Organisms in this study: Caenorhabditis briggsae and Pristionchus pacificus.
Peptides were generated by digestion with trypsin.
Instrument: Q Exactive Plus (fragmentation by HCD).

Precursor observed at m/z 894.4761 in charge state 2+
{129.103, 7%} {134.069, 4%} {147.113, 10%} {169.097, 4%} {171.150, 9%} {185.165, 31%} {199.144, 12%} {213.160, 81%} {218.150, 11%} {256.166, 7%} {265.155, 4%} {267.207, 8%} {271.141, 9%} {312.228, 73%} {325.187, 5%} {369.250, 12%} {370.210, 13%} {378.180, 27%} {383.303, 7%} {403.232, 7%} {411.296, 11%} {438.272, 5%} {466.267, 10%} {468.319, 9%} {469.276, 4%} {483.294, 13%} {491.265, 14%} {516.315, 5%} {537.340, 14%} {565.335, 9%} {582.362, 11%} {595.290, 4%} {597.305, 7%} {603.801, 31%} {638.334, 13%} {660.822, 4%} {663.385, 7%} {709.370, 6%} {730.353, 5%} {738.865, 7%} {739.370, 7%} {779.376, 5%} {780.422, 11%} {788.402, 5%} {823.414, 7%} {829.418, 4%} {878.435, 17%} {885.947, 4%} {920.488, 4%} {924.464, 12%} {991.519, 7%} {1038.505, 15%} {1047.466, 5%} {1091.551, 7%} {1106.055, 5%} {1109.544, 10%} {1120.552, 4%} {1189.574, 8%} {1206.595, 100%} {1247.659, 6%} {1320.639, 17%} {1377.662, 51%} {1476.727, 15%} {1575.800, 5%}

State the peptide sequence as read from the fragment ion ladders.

Precursor m/z 894.4761, charge 2+, neutral mass 1786.938 Da.

Take water plus a proton (19.018) as the start and read the y series from the C-terminus:
y1 147.113: +128.095 = K
y2 218.150: +71.037 = A
y3 378.180: +160.030 = C(+57.02)
y4 491.265: +113.085 = L/I
y5 638.334: +147.069 = F
y6 709.370: +71.036 = A
y7 823.414: +114.044 = N
y8 924.464: +101.050 = T
y9 1038.505: +114.041 = N
y10 1109.544: +71.039 = A
y11 1206.595: +97.051 = P
y12 1320.639: +114.044 = N
y13 1377.662: +57.023 = G
y14 1476.727: +99.065 = V
y15 1575.800: +99.073 = V
Mass difference, last y ion to MH+: 212.14 = a gap that fits L/I + V (order open)

The b series goes from the N-terminus, and its starting value is a proton (1.007):
b2 213.160: +212.153 = a gap that fits L/I + V (order open)
b3 312.228: +99.068 = V
b4 411.296: +99.068 = V
b5 468.319: +57.023 = G
b6 582.362: +114.043 = N

Reading, N- to C-terminus: <gap 212.153>VVGNPANTNAFLC[Carbamidomethyl]AK (unresolved stretches are given as masses). Read L as L or I.

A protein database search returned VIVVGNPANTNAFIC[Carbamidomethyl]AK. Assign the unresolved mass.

212.153: VI, 212.152 by calculation
The whole peptide comes to 1786.940 Da, against 1786.938 measured.

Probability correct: 99%
What each peak is:
147.113: y1 +K
218.150: y2 +A
378.180: y3 +C[Carbamidomethyl]
491.265: y4 +I
638.334: y5 +F
709.370: y6 +A
823.414: y7 +N
924.464: y8 +T
1038.505: y9 +N
1109.544: y10 +A
1206.595: y11 +P
603.801: y11^2+
1320.639: y12 +N
660.822: y12^2+
1377.662: y13 +G
1476.727: y14 +V
738.865: y14^2+
1575.800: y15 +V
788.402: y15^2+
213.160: b2 +VI
312.228: b3 +V
411.296: b4 +V
468.319: b5 +G
582.362: b6 +N
129.103: y1-H2O
1189.574: y11-NH3
595.290: y11-NH3^2+
730.353: y14-NH3^2+
565.335: b6-NH3
185.165: a2
383.303: a4
169.097: internal-PA
171.150: internal-VV-CO
199.144: internal-VV
256.166: internal-VVG
271.141: internal-VGN
369.250: internal-IVVG
370.210: internal-VVGN
739.370: y14^2+ M+1